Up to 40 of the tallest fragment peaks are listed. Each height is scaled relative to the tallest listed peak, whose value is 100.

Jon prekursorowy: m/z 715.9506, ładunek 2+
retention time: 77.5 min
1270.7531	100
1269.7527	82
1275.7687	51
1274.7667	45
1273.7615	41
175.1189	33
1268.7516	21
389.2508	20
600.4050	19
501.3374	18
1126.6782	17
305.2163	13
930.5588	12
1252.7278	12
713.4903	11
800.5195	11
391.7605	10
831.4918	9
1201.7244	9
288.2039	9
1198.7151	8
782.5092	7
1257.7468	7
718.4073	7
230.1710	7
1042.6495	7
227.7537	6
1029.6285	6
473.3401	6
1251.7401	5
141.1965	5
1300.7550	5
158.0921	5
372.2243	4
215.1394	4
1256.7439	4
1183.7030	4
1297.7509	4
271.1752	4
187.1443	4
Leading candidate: [TMTpro]-PVVLSLETLR (prob. 0.99)
Mods: a TMTpro tag on the N-terminus
Molecular formula: C59[13C]7H116N14[15N]2O18
Precursor mass error: +2.6 ppm
Explained intensity: 31%
Bonds covered: 8 of 9
Protein's organism: Homo sapiens
Neutral mass: 1429.887 Da
Residues whose order the peaks leave open: L6-E7
Explained peaks: y1-NH3 = 158.09, y1 = 175.12, y2-NH3 = 271.18, y2 = 288.20, whole tag = 305.22, y3-NH3 = 372.22, y3 = 389.25, a2 = 473.34, b2 = 501.34, b3 = 600.41, b4 = 713.49, y6 = 718.41, b5-H2O = 782.51, b5 = 800.52, y7 = 831.49, y8 = 930.56, y9 = 1029.63, b7 = 1042.65

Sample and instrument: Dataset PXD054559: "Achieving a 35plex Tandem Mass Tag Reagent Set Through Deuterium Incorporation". Sample: Homo sapiens. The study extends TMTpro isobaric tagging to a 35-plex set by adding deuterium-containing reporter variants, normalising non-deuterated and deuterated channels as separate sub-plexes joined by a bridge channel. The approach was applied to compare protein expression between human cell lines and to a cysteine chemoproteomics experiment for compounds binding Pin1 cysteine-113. Sample conditions: material: cells. Proteolysis was carried out with trypsin. Tandem mass spectra were obtained by HCD.